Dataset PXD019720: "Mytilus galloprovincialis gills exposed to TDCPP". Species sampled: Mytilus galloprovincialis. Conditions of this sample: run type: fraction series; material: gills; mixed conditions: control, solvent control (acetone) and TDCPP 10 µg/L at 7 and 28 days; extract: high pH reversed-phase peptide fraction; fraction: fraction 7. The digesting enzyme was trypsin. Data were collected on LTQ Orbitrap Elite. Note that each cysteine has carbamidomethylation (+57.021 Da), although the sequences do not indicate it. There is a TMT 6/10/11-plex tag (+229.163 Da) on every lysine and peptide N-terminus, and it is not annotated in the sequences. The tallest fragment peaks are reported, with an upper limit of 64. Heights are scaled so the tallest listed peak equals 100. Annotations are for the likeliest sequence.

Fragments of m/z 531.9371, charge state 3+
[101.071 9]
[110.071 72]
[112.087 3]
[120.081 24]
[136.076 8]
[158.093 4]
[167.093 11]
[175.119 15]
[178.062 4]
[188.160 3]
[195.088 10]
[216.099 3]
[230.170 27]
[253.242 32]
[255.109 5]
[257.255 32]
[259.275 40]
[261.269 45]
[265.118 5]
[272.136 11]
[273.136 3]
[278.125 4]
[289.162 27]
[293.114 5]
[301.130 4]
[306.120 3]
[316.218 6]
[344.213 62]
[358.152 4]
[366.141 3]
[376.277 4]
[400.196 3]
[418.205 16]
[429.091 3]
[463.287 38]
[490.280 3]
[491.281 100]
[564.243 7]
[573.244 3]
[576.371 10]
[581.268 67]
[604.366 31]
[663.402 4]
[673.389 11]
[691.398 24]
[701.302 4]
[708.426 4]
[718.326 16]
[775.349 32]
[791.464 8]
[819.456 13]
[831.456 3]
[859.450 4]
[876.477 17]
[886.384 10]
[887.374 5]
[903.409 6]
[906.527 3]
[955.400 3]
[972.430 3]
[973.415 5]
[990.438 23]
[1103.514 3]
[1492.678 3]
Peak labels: b2+ 491.281 | immonium H 110.071 | y4+ 581.268 | b1+ 344.213 | a2+ 463.287 | y6+ 775.349 | b3+ 604.366 | tag ion 230.170 | y2+ 289.162 | immonium F 120.081 | b4+ 691.398 | y8+ 990.438 | b6+ 876.477 | y3+ 418.205 | y5+ 718.326 | y1+ 175.119 | b5+ 819.456 | int(GH-CO) 167.093 | b4-H2O+ 673.389 | y2-NH3+ 272.136 | int(GH) 195.088 | y7-NH3+ 886.384 | a3+ 576.371 | immonium Q 101.071 | immonium Y 136.076 | a5+ 791.464 | y4-NH3+ 564.243 | y7+ 903.409 | a1+ 316.218 | y8-NH3+ 973.415 | int(YE-CO) 265.118 | int(YE) 293.114 | int(GHY) 358.152 | int(HY) 301.130 | y5-NH3+ 701.302 | b6-NH3+ 859.450 | a4+ 663.402 | y1-NH3+ 158.093 | y3-H2O+ 400.196 | int(SQ) 216.099 | int(HY-CO) 273.136 | immonium R-NH3 112.087 | y9+ 1103.514 | y8-H2O+ 972.430
Best hit: NFISQGHYENR [near certain, 99%]
Modified residues: only the fixed ones
Calculated monoisotopic mass: 1592.7898 Da
Precursor error: -0.2 ppm
Explained intensity: 79%
Cleavages seen: 10 of 10
Observed mass: 1592.789 Da